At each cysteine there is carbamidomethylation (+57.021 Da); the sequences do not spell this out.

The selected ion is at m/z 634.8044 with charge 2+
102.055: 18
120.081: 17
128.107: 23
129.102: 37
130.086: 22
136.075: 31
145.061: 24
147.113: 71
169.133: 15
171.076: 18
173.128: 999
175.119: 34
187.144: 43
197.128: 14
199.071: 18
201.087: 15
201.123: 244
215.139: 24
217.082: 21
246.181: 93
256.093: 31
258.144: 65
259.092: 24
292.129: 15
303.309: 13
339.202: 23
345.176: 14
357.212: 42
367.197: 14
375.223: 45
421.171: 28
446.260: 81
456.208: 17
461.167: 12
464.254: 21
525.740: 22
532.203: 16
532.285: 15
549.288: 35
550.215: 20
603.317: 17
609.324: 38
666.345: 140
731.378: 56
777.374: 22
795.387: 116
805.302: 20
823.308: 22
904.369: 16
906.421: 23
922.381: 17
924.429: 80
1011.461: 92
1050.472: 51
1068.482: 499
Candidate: SLGSEEGYAEVK (confidence 99%)
Modified residues: none
Molecular formula: C54H85N13O22
Theoretical neutral mass: 1267.5932 Da
Error: +0.8 ppm
Intensity explained: 85%
Cleavages seen: 10 of 11
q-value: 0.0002
Observed mass: 1267.594 Da
Residues whose order the peaks leave open: S1-L2
Interpreted peaks:
173.128	a2
1068.482	y10
201.123	b2
666.345	y6
795.387	y7
246.181	y2
1011.461	y9
446.260	y4
924.429	y8
147.113	y1
258.144	b3
1050.472	y10-H2O
375.223	y3
357.212	y3-H2O
609.324	y5
129.102	y1-H2O
136.075	Y immonium
421.171	internal-EGYA
259.092	internal-EE
145.061	internal-GS
906.421	y8-H2O
130.086	y1-NH3
777.374	y7-H2O
525.740	y10-H2O++
217.082	internal-SE
199.071	internal-SE-H2O
102.055	E immonium
456.208	b5-H2O
201.087	internal-AE
292.129	internal-GYA
345.176	b4

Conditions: Peptides were generated by digestion with trypsin. Acquisition was done on Q Exactive HF.